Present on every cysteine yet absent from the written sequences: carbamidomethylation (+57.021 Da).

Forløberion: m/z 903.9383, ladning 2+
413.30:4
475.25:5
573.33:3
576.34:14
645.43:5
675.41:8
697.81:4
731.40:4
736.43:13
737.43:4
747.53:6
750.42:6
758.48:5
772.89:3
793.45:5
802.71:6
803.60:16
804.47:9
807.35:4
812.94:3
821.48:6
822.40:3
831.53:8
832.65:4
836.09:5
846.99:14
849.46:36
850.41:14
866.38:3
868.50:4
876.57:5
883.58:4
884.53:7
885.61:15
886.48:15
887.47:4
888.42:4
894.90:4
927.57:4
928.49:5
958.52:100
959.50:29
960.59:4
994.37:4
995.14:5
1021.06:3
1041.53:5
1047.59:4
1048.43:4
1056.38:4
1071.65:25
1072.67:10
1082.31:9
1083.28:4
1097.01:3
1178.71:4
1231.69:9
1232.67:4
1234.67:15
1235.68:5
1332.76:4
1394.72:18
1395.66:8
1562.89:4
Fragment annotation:
413.30 b4
475.25 y4
573.33 b5
576.34 y5
675.41 y6
736.43 b6
737.43 b6 M+1
747.53 y13^2
804.47 y7
821.48 a7
831.53 b7-H2O
832.65 b7-H2O M+1
849.46 b7
850.41 b7 M+1
868.50 y15^2
883.58 y8-H2O
884.53 y8-NH3
888.42 b8-H2O
958.52 y9
959.50 y9 M+1
1071.65 y10
1072.67 y10 M+1
1231.69 b11
1232.67 b11 M+1
1234.67 y11
1235.68 y11 M+1
1332.76 b12
1394.72 y12
1395.66 y12 M+1
Peptide: AELVCYIGPEVTGENR
Match probability: 99%
Modified residues: only the fixed ones
Elemental formula: C77H123N21O27S
Theoretical neutral mass: 1805.8618 Da
Precursor error: +0.1 ppm
Intensity explained: 66%
Bond coverage: 10 of 15
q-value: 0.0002
Observed mass: 1805.862 Da
Order not fixed by the main ion series: E2-L3, G8-P9, G13-R16

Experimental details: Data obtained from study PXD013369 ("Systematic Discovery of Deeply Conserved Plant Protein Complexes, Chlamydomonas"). Sample source (organism): Chlamydomonas reinhardtii. Recorded for this sample: run type: fraction series; strain: UTEX 2337 (cell wall-less); material: whole cells; extract: nuclear extract (CelLytic PN kit); method: size exclusion fractionation (BioSep-SEC-s4000), Orbitrap Fusion; fraction: 27. The peptides come from proteins digested with trypsin. Fragments were measured at unit resolution, so match them within 0.5 m/z.